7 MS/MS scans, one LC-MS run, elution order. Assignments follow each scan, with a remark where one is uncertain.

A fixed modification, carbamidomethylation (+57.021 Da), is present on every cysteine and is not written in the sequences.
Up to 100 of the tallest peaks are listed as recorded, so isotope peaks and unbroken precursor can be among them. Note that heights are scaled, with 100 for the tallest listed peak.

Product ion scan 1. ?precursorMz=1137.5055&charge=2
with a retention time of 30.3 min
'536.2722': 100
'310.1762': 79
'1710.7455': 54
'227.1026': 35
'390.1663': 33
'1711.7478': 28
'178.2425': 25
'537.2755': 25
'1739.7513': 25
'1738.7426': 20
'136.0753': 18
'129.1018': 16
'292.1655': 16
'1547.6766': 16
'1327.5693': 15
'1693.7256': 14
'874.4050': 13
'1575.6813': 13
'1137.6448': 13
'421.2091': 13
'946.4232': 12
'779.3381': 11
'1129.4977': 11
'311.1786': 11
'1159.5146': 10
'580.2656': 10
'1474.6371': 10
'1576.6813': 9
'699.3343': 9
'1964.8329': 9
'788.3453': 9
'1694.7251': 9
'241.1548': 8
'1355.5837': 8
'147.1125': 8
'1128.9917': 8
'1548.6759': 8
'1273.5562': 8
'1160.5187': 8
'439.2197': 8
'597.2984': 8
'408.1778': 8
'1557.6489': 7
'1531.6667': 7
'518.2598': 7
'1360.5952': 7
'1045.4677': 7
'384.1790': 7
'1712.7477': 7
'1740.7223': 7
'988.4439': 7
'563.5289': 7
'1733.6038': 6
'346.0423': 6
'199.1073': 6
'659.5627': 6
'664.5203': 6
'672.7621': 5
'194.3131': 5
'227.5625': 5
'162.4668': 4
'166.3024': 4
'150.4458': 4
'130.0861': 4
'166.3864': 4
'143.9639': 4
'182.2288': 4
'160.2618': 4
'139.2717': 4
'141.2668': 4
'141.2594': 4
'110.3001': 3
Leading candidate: (+26)-IEDGRYNNGNNSNTYPEYK
Estimated confidence: 0.85
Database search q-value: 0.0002
Fragment ions: 129.1018: y1-H2O; 130.0861: y1-NH3; 136.0753: Y immonium; 147.1125: y1; 199.1073: int(PE-CO); 227.1026: int(PE); 241.1548: a2; 292.1655: y2-H2O; 310.1762: y2; 311.1786: y2 iso1; 384.1790: b3; 390.1663: int(YPE); 421.2091: y3-H2O; 439.2197: y3; 518.2598: y4-H2O; 536.2722: y4; 537.2755: y4 iso1; 580.2656: b10^2+; 597.2984: b5; 699.3343: y5; 779.3381: b14-H2O^2+; 788.3453: b14^2+; 874.4050: b7; 988.4439: b8; 1045.4677: b9; 1128.9917: precursor-NH3^2+; 1129.4977: precursor-NH3^2+ iso1; 1159.5146: b10; 1160.5187: b10 iso1; 1273.5562: b11; 1360.5952: b12; 1474.6371: b13; 1547.6766: a14; 1548.6759: a14 iso1; 1575.6813: b14; 1576.6813: b14 iso1; 1710.7455: a15; 1711.7478: a15 iso1; 1712.7477: a15 iso2; 1738.7426: b15; 1739.7513: b15 iso1; 1964.8329: b17

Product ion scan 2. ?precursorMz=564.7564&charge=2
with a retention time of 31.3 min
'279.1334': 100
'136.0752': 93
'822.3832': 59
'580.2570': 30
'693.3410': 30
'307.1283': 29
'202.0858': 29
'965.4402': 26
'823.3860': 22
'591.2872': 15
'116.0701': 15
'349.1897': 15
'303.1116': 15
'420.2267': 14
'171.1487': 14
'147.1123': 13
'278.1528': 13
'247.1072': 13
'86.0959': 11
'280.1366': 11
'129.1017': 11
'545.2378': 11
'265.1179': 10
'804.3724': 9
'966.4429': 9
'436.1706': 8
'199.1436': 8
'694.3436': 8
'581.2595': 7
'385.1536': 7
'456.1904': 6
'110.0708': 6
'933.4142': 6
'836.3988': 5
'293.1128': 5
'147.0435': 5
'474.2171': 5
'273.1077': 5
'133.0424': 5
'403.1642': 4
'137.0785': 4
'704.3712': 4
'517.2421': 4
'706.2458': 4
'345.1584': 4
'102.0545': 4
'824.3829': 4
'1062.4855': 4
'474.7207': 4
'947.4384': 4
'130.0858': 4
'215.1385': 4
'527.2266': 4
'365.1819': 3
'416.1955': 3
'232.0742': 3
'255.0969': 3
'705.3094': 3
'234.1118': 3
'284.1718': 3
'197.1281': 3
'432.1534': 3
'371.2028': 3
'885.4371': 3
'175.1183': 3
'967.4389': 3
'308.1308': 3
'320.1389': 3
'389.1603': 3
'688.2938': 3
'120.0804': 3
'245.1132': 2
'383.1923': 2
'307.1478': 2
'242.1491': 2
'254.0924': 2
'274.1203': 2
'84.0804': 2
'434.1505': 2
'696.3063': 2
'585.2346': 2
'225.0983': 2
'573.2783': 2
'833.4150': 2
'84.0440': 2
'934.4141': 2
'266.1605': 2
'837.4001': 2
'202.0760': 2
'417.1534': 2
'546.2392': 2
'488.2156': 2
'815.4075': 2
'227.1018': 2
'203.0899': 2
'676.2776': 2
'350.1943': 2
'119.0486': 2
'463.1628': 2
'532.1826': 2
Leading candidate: YE(me)EICAAMK
Estimated confidence: 0.90
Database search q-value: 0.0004
Fragment ions: 84.0440: E-H2O immonium; 84.0804: K-NH3 immonium; 86.0959: L/I immonium; 102.0545: E immonium; 129.1017: y1-H2O; 130.0858: y1-NH3; 133.0424: C(cam) immonium; 136.0752: Y immonium; 137.0785: Y immonium iso1; 147.1123: y1; 232.0742: int(CA); 245.1132: int(E(me)E-CO); 255.0969: int(E(me)E-H2O); 273.1077: int(E(me)E); 274.1203: int(IC); 278.1528: y2; 279.1334: a2; 280.1366: a2 iso1; 303.1116: int(CAA); 307.1283: b2; 308.1308: b2 iso1; 345.1584: int(ICA); 349.1897: y3; 350.1943: y3 iso1; 385.1536: int(EIC-H2O); 403.1642: int(EIC); 416.1955: int(ICAA); 420.2267: y4; 434.1505: int(CAAM); 436.1706: b3; 474.2171: y8-H2O^2+; 474.7207: y8-H2O^2+ iso1; 580.2570: y5; 581.2595: y5 iso1; 693.3410: y6; 694.3436: y6 iso1; 804.3724: y7-H2O; 822.3832: y7; 823.3860: y7 iso1; 824.3829: y7 iso2; 947.4384: y8-H2O; 965.4402: y8; 966.4429: y8 iso1; 967.4389: y8 iso2

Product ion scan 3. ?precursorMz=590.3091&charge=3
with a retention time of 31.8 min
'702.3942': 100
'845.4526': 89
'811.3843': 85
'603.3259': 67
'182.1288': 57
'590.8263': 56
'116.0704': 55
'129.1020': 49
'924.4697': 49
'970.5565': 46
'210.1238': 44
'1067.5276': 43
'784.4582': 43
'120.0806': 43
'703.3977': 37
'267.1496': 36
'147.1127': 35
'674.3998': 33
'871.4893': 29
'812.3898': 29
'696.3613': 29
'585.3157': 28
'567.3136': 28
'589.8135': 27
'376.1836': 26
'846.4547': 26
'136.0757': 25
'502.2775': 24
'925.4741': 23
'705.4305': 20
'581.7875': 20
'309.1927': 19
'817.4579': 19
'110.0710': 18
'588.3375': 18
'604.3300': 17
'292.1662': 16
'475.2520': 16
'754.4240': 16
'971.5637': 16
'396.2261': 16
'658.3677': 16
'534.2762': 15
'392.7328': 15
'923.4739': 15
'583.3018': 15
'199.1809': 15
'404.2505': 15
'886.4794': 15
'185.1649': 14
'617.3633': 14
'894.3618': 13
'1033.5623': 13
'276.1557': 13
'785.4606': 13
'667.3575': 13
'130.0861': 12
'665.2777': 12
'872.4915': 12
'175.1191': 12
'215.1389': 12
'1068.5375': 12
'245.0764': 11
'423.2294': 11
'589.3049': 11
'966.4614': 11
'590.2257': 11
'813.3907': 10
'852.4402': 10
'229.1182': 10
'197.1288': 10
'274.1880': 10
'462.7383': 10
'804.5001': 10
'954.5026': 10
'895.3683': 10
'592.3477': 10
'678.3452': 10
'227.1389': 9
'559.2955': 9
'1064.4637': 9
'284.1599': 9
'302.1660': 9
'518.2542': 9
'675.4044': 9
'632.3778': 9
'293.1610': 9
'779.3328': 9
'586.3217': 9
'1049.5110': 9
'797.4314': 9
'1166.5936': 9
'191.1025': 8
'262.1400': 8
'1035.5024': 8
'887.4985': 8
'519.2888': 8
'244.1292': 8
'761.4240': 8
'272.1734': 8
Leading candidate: RPTFTVE(me)IDEYKEK
Estimated confidence: 0.90
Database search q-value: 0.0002
Fragment ions: 120.0806: F immonium; 129.1020: y1-H2O; 130.0861: y1-NH3; 136.0757: Y immonium; 147.1127: y1; 229.1182: int(ID); 245.0764: int(DE); 276.1557: y2; 284.1599: y4^2+; 292.1662: int(YK); 293.1610: b5-H2O^2+; 302.1660: b5^2+; 404.2505: y3; 423.2294: b7^2+; 462.7383: y7^2+; 502.2775: b4; 567.3136: y4; 585.3157: b5-H2O; 586.3217: b5-H2O iso1; 603.3259: b5; 604.3300: b5 iso1; 674.3998: a6; 675.4044: a6 iso1; 678.3452: y5-H2O; 696.3613: y5; 702.3942: b6; 703.3977: b6 iso1; 811.3843: y6; 812.3898: y6 iso1; 813.3907: y6 iso2; 817.4579: a7; 845.4526: b7; 846.4547: b7 iso1; 924.4697: y7; 925.4741: y7 iso1; 1049.5110: y8-H2O; 1067.5276: y8; 1068.5375: y8 iso1; 1166.5936: y9

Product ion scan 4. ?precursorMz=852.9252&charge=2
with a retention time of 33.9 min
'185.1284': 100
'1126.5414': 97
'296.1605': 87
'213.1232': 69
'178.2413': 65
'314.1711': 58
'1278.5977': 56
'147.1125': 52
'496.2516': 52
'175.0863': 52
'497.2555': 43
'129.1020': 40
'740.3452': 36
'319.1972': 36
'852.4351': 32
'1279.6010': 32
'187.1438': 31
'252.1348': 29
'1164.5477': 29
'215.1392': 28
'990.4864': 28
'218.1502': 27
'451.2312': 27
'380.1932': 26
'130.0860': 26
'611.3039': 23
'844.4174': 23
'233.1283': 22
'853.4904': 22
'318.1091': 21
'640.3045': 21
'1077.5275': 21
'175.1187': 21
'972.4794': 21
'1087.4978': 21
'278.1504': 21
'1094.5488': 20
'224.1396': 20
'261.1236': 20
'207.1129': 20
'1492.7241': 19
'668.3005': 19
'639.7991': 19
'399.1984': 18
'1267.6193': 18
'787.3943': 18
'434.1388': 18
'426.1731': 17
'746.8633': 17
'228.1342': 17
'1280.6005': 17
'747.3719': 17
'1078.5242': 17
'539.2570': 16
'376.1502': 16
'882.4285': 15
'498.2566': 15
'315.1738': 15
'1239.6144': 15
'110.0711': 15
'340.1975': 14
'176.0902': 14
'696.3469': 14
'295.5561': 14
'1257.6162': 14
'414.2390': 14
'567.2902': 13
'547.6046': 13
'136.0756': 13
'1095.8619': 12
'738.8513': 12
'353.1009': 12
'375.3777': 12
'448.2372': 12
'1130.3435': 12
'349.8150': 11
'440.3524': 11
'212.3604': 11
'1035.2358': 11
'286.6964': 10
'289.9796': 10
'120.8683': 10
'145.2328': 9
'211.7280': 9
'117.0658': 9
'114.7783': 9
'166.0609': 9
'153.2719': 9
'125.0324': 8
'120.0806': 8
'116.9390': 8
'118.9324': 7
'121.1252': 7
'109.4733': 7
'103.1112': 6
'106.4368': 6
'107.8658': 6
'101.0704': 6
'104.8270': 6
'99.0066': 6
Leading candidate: (ac)-GITINSSHIEYETAK
Estimated confidence: 0.90
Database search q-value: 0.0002
Fragment ions: 110.0711: H immonium; 129.1020: y1-H2O; 130.0860: y1-NH3; 136.0756: Y immonium; 147.1125: y1; 185.1284: a2; 187.1438: int(IT-CO); 213.1232: b2; 215.1392: int(IT); 218.1502: y2; 228.1342: int(IN); 296.1605: b3-H2O; 314.1711: b3; 315.1738: b3 iso1; 319.1972: y3; 380.1932: int(HIE); 426.1731: int(NSSH); 448.2372: y4; 539.2570: y9^2+; 611.3039: y5; 639.7991: y11^2+; 640.3045: y11^2+ iso1; 696.3469: y12^2+; 740.3452: y6; 746.8633: y13^2+; 747.3719: y13^2+ iso1; 844.4174: precursor-NH3^2+; 972.4794: y8-H2O; 990.4864: y8; 1077.5275: y9; 1078.5242: y9 iso1; 1094.5488: b10; 1164.5477: y10; 1239.6144: b11-H2O; 1257.6162: b11; 1278.5977: y11; 1279.6010: y11 iso1; 1280.6005: y11 iso2; 1492.7241: y13

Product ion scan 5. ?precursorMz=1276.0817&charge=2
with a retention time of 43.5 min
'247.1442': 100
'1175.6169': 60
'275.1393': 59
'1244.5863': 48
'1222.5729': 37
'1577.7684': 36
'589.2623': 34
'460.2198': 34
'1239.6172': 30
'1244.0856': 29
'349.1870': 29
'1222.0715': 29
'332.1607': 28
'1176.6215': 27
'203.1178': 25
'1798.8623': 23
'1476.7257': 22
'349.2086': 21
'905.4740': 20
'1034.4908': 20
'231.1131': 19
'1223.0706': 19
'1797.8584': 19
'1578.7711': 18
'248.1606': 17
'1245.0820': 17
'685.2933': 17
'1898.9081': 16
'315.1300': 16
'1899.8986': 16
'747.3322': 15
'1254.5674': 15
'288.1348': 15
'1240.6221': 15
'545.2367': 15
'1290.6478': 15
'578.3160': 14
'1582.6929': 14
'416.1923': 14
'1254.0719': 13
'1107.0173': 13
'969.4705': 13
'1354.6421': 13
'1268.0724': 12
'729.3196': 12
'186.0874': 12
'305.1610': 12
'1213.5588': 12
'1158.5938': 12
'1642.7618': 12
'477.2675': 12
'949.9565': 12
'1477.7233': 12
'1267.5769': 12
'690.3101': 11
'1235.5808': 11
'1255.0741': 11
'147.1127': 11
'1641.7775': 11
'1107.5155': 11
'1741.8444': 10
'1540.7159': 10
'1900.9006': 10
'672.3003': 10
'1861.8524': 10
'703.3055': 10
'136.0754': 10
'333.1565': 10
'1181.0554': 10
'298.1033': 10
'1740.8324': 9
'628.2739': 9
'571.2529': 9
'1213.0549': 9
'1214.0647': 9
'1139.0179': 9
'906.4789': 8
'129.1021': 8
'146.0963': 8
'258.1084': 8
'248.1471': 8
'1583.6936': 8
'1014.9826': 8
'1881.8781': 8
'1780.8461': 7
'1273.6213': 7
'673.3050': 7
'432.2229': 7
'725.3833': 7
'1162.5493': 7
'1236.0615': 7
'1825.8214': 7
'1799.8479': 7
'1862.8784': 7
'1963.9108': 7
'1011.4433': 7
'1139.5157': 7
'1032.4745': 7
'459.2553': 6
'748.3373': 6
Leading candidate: (+26)-TFGQETGYTWDNRPM(ox)FTQTTK
Estimated confidence: 0.80
Not ruled out: (+26)-TFGQETGYTWDNRP(ox)MFTQTTK (prob. 0.05)
Fragment ions under the best match: 129.1021: y1-H2O; 136.0754: Y immonium; 147.1127: y1; 186.0874: int(GQ); 247.1442: a2; 248.1471: a2 iso1; 248.1606: y2; 258.1084: int(QE); 275.1393: b2; 288.1348: int(TW); 315.1300: int(GQE); 332.1607: b3; 333.1565: int(FGQ); 349.2086: y3; 432.2229: a4; 459.2553: y4-H2O; 460.2198: b4; 477.2675: y4; 571.2529: b5-H2O; 578.3160: y5; 589.2623: b5; 672.3003: b6-H2O; 673.3050: b6-H2O iso1; 690.3101: b6; 725.3833: y6; 729.3196: b7-H2O; 747.3322: b7; 748.3373: b7 iso1; 905.4740: y8-CH4SO; 906.4789: y8-CH4SO iso1; 969.4705: y8; 1011.4433: b9; 1107.0173: y19-CH4SO^2+; 1107.5155: y19-CH4SO^2+ iso1; 1139.0179: y19^2+; 1139.5157: y19^2+ iso1; 1175.6169: y10-CH4SO; 1176.6215: y10-CH4SO iso1; 1239.6172: y10; 1240.6221: y10 iso1; 1244.0856: precursor-CH4SO^2+; 1244.5863: precursor-CH4SO^2+ iso1; 1245.0820: precursor-CH4SO^2+ iso2; 1267.5769: precursor-NH3^2+; 1268.0724: precursor-NH3^2+ iso1; 1290.6478: y11-CH4SO; 1354.6421: y11; 1476.7257: y12-CH4SO; 1477.7233: y12-CH4SO iso1; 1540.7159: y12; 1577.7684: y13-CH4SO; 1578.7711: y13-CH4SO iso1; 1582.6929: b13; 1583.6936: b13 iso1; 1641.7775: y13; 1740.8324: y14-CH4SO; 1741.8444: y14-CH4SO iso1; 1797.8584: y15-CH4SO; 1798.8623: y15-CH4SO iso1; 1861.8524: y15; 1898.9081: y16-CH4SO; 1899.8986: y16-CH4SO iso1; 1900.9006: y16-CH4SO iso2

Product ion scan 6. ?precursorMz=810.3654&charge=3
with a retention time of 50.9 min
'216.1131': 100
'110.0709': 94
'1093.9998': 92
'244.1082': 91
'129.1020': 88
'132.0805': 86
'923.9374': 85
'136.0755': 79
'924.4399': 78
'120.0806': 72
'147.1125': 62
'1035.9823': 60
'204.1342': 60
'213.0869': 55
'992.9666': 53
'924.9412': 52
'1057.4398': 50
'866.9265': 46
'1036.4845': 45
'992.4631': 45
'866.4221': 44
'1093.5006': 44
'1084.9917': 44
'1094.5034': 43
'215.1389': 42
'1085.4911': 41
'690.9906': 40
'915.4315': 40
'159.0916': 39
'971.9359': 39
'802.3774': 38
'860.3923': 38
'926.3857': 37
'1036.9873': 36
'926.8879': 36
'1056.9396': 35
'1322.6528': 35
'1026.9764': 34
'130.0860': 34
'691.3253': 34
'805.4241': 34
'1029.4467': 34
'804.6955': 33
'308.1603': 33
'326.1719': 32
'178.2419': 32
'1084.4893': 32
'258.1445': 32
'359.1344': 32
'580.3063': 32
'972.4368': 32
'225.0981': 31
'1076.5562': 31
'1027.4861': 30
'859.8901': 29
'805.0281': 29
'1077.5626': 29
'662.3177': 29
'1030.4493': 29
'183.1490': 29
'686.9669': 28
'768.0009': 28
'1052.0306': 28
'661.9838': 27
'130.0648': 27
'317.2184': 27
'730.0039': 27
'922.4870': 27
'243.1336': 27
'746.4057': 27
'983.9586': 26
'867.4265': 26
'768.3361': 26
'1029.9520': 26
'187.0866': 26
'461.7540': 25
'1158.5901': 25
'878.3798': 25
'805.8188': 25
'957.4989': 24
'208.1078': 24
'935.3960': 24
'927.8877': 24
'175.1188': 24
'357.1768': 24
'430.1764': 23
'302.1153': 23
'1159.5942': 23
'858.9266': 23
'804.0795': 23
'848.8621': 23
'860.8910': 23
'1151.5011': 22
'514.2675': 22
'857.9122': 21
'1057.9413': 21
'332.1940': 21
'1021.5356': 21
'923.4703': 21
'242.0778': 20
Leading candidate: GWDSHDNNLYAELGLQFNLGK + a calcium ion in place of two protons (+37.947 Da) (site open)
Estimated confidence: 0.90
Fragment ions: 110.0709: H immonium; 120.0806: F immonium; 129.1020: y1-H2O; 130.0860: y1-NH3; 136.0755: Y immonium; 147.1125: y1; 159.0916: W immonium; 204.1342: y2; 216.1131: a2; 244.1082: b2; 317.2184: y3; 359.1344: b3; 690.9906: y18^3+; 691.3253: y18^3+ iso1; 804.6955: precursor-NH3^3+; 805.0281: precursor-NH3^3+ iso1; 805.8188: b14^2+; 857.9122: y15-NH3^2+; 866.4221: y15^2+; 866.9265: y15^2+ iso1; 867.4265: y15^2+ iso2; 915.4315: y16-NH3^2+; 923.9374: y16^2+; 924.4399: y16^2+ iso1; 924.9412: y16^2+ iso2; 926.3857: b16^2+; 926.8879: b16^2+ iso1; 983.9586: y17-NH3^2+; 992.4631: y17^2+; 992.9666: y17^2+ iso1; 1026.9764: y18-H2O^2+; 1027.4861: y18-H2O^2+ iso1; 1035.9823: y18^2+; 1036.4845: y18^2+ iso1; 1036.9873: y18^2+ iso2; 1056.9396: b18^2+; 1057.4398: b18^2+ iso1; 1057.9413: b18^2+ iso2; 1084.4893: y19-H2O^2+; 1084.9917: y19-H2O^2+ iso1; 1085.4911: y19-H2O^2+ iso2; 1093.5006: y19^2+; 1093.9998: y19^2+ iso1; 1094.5034: y19^2+ iso2

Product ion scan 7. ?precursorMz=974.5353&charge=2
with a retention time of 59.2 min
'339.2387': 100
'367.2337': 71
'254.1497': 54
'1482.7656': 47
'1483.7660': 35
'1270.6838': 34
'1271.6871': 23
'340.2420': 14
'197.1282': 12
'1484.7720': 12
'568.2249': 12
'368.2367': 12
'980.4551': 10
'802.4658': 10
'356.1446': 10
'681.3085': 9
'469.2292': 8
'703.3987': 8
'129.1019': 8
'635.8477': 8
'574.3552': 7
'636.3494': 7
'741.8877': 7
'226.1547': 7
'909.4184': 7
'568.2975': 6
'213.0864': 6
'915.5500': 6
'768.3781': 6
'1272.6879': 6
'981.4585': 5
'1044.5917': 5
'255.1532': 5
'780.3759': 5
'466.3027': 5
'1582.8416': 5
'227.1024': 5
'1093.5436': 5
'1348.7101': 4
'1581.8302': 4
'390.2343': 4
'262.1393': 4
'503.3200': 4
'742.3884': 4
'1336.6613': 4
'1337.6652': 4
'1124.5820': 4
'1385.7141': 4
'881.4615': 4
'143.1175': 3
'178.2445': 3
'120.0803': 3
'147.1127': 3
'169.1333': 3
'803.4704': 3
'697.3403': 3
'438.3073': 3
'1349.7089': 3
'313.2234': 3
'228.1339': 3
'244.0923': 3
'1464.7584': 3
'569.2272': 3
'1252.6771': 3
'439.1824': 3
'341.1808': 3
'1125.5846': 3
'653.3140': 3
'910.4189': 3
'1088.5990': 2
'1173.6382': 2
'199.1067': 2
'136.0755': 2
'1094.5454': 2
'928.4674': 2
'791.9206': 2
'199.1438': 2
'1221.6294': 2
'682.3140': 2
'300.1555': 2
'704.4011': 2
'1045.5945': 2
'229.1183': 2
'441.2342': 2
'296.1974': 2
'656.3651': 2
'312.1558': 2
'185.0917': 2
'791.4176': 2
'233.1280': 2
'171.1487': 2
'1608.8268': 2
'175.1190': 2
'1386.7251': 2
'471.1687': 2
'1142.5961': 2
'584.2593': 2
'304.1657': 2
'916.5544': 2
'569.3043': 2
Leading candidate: (+26)-LGGIVPDPEEIVEALKDK
Estimated confidence: 0.90
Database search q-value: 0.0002
Fragment ions: 129.1019: y1-H2O; 147.1127: y1; 169.1333: a2; 185.0917: int(PD-CO); 197.1282: b2; 199.1067: int(PE-CO); 213.0864: int(PD); 226.1547: a3; 227.1024: int(PE); 228.1339: int(GGI); 229.1183: int(VE); 254.1497: b3; 255.1532: b3 iso1; 262.1393: y2; 300.1555: int(VEA); 312.1558: int(VPD); 313.2234: int(ALK); 339.2387: a4; 340.2420: a4 iso1; 356.1446: int(PEE); 367.2337: b4; 368.2367: b4 iso1; 390.2343: y3; 438.3073: a5; 439.1824: int(PDPE); 466.3027: b5; 469.2292: int(PEEI); 471.1687: int(DPEE); 503.3200: y4; 568.2249: int(PDPEE); 568.2975: int(PEEIV); 569.2272: int(PDPEE) iso1; 569.3043: int(PEEIV) iso1; 574.3552: y5; 635.8477: y11^2+; 636.3494: y11^2+ iso1; 681.3085: int(PDPEEI); 682.3140: int(PDPEEI) iso1; 697.3403: int(PEEIVE); 703.3987: y6; 704.4011: y6 iso1; 741.8877: y13^2+; 742.3884: y13^2+ iso1; 791.4176: y14^2+; 791.9206: y14^2+ iso1; 802.4658: y7; 803.4704: y7 iso1; 915.5500: y8; 916.5544: y8 iso1; 1044.5917: y9; 1045.5945: y9 iso1; 1173.6382: y10; 1252.6771: y11-H2O; 1270.6838: y11; 1271.6871: y11 iso1; 1272.6879: y11 iso2; 1385.7141: y12; 1386.7251: y12 iso1; 1464.7584: y13-H2O; 1482.7656: y13; 1483.7660: y13 iso1; 1484.7720: y13 iso2; 1581.8302: y14; 1582.8416: y14 iso1

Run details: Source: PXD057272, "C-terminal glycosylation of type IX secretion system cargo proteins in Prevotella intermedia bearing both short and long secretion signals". The sample analysed here came from Prevotella intermedia ATCC 25611 = DSM 20706. Sample details: strain: ATCC 25611; medium: brain-heart infusion and tryptic soy broth with hemin, vitamin K and cysteine; time: 24 h growth. Protein digestion was performed with trypsin. Instrument: Orbitrap Fusion Lumos.